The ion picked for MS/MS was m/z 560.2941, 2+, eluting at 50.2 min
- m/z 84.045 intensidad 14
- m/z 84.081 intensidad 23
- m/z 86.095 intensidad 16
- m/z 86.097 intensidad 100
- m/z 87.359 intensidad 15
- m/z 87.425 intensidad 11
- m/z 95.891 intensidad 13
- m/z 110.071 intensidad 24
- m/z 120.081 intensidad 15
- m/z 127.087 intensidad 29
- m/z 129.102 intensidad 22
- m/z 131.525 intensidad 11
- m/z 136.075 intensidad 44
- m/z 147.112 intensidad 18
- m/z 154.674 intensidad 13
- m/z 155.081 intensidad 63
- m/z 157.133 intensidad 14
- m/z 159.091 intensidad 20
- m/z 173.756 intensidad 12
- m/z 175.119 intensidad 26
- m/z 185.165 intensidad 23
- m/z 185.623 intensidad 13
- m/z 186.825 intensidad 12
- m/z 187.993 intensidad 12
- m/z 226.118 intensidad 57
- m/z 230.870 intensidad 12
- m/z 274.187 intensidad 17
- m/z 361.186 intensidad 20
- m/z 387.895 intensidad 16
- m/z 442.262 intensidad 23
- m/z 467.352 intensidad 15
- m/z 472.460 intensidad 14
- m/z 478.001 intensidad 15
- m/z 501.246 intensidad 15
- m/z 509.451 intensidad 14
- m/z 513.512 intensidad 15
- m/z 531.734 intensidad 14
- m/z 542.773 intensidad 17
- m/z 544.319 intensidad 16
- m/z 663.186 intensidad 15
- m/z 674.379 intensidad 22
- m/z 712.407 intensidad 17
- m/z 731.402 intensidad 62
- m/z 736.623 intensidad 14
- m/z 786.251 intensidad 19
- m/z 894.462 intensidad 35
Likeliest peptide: GPAYGLSAEVR - 0.99
Molecular formula: C49H78N14O16 | Calculated mass: 1118.5720 Da | Cleavages seen: 6 of 10 | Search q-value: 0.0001 | Protein: Calponin (CNN3, A0A671X878) | Taxon: Sparus aurata | Residues whose order the peaks leave open: G1-P2, L6-E9
Peak identities: y1+ 175.119, y2+ 274.187, y6+ 674.379, y7+ 731.402, y8+ 894.462, b2+ 155.081, b3+ 226.118, a2+ 127.087, Imm-E-H2O 84.045, Imm-L/I 86.097, Imm-Y 136.075

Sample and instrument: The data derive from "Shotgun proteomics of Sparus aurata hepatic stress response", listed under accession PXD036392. Source species: Sparus aurata. Liver proteins extracted in urea/thiourea/CHAPS, cleaned up, SP3 digestion with Trypsin/LysC; 500 ng peptides on nanoLC (50 cm C18 EASY-Spray) coupled to Q Exactive, positive-mode DDA top-10 HCD, label-free. Sample details: material: liver; trial: overcrowding; time: 54 days. Proteolysis was carried out with trypsin. Note that the instrument was Q Exactive.